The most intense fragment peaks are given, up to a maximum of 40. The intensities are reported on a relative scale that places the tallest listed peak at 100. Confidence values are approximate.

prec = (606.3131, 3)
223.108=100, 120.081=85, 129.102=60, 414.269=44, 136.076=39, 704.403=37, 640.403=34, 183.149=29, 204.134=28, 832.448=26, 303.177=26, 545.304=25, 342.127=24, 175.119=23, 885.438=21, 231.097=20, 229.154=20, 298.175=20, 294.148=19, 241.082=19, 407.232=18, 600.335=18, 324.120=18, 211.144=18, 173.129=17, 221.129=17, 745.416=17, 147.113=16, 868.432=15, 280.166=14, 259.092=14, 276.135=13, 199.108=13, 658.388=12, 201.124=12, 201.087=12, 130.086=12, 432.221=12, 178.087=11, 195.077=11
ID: SYPLYHASQAVGEPLGK (prob. 85%)
PTMs: none; Elemental formula: C83H125N21O25; Intensity explained: 32%; Bonds covered: 4 of 16; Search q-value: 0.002; Neutral mass: 1815.917 Da
Fragment assignments: 129.10 is y1-H2O+, 130.09 is y1-NH3+, 136.08 is immonium Y, 147.11 is y1+, 204.13 is y2+, 223.11 is a2+, 414.27 is y4+, 600.34 is y6+

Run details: Sample details: material: conidial surface peptides (trypsin shaving); medium: potato dextrose agar. The proteins underwent trypsin digestion. Tandem mass spectra were obtained on Q Exactive HF.